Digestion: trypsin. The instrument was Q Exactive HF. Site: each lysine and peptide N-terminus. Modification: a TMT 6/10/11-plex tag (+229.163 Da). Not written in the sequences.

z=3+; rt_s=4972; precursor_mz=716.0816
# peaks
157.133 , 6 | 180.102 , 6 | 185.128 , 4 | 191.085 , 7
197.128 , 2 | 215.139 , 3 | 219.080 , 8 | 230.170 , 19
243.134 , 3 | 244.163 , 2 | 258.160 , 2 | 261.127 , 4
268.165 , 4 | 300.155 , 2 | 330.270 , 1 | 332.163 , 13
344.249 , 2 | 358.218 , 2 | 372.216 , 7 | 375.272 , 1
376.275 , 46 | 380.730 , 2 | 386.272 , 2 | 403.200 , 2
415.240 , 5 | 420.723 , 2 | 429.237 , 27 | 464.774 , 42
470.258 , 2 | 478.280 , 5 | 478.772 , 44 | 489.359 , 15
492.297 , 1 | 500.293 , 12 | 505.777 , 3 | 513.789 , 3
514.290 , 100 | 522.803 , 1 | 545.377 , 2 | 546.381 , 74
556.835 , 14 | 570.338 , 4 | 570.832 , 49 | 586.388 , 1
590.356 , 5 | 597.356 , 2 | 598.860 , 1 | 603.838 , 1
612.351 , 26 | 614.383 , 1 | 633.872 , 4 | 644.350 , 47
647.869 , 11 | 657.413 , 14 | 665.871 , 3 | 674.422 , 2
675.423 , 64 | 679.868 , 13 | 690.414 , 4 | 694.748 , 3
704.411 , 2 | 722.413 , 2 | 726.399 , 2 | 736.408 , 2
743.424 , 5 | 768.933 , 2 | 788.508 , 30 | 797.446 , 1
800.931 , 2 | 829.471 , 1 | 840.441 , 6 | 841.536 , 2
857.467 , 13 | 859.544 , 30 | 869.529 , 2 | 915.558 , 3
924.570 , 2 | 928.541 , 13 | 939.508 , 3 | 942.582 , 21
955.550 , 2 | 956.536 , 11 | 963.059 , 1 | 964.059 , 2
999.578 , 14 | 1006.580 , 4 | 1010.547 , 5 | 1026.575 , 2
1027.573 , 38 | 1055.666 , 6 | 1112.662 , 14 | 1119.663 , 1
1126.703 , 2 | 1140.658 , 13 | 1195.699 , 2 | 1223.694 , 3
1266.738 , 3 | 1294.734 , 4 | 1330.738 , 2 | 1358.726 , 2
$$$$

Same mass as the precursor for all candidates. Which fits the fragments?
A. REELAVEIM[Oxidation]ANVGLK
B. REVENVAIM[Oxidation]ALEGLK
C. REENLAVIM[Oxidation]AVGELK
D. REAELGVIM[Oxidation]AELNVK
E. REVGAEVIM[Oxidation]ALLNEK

B. b and y ions that find a matching peak: 7 for A, 26 for B, 7 for C, 3 for D and 4 for E.

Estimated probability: 0.99
Identified fragments: [(376.275, "y1"), (489.359, "y2"), (546.381, "y3"), (675.423, "y4"), (788.508, "y5"), (859.544, "y6"), (1006.580, "y7"), (1119.663, "y8"), (386.272, "b1"), (258.160, "b2(2+)"), (614.383, "b3"), (743.424, "b4"), (372.216, "b4(2+)"), (857.467, "b5"), (429.237, "b5(2+)"), (956.536, "b6"), (478.772, "b6(2+)"), (1027.573, "b7"), (514.290, "b7(2+)"), (1140.658, "b8"), (570.832, "b8(2+)"), (644.350, "b9(2+)"), (1358.726, "b10"), (679.868, "b10(2+)"), (736.408, "b11(2+)"), (800.931, "b12(2+)"), (657.413, "y4-18"), (841.536, "y6-18"), (942.582, "y7-64"), (1055.666, "y8-64"), (1126.703, "y9-64"), (597.356, "b3-17"), (726.399, "b4-17"), (840.441, "b5-17"), (420.723, "b5-17(2+)"), (939.508, "b6-17"), (470.258, "b6-17(2+)"), (1010.547, "b7-17"), (505.777, "b7-17(2+)"), (1223.694, "b9-64"), (1294.734, "b10-64"), (586.388, "a3"), (829.471, "a5"), (928.541, "a6"), (999.578, "a7"), (1112.662, "a8"), (1330.738, "a10"), (694.748, "p-64(3+)"), (157.133, "internal AI-28"), (185.128, "internal AI"), (191.085, "internal M[Oxidation]A-28"), (215.139, "internal LE-28"), (219.080, "internal M[Oxidation]A"), (243.134, "internal LE"), (261.127, "internal IM[Oxidation]"), (300.155, "internal LEG"), (332.163, "internal AIM[Oxidation]"), (403.200, "internal AIM[Oxidation]A"), (230.170, "intact tag")]